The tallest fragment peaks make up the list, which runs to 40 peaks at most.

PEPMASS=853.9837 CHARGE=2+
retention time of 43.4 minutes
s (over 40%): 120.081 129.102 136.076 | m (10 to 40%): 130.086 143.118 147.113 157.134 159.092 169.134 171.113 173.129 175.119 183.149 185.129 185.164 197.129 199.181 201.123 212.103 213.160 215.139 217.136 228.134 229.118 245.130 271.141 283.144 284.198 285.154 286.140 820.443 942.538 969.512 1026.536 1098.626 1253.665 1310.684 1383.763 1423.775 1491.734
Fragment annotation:
175.119 → y1+ +R
969.512 → y9+
1026.536 → y10+ +G
1253.665 → y13+ +GGI
1310.684 → y14+ +G
1423.775 → y15+ +I
185.129 → b2+ +IA
284.198 → b3+ +V
157.134 → a2+
143.118 → int. AV-CO
171.113 → int. AV
185.164 → int. VI-CO
213.160 → int. VI
228.134 → int. IGG
285.154 → int. IGGG
120.081 → immonium F
136.076 → immonium Y
Interpretation: IAVIGGGIGGTAAAYFLR 0.90
Chemical formula: C79H127N21O21; Calculated mass: 1705.9515 Da; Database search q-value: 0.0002; Organism: Gallus gallus; Neutral mass: 1705.953 Da; Order not fixed by the main ion series: I1-A2, G6-I8, G10-L17

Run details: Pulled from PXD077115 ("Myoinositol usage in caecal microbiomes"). The sample is from Gallus gallus. Recorded for this sample: material: enrichment culture cell pellet from caecal digesta; treatment: 13C-labelled myo-inositol, 1 mM; dose: 1 mM; time: 8 hour incubation; medium: anaerobic minimal medium, 39 °C. Proteins were cut into peptides with trypsin. Peptides were fragmented with HCD and the spectra were recorded on Q Exactive HF.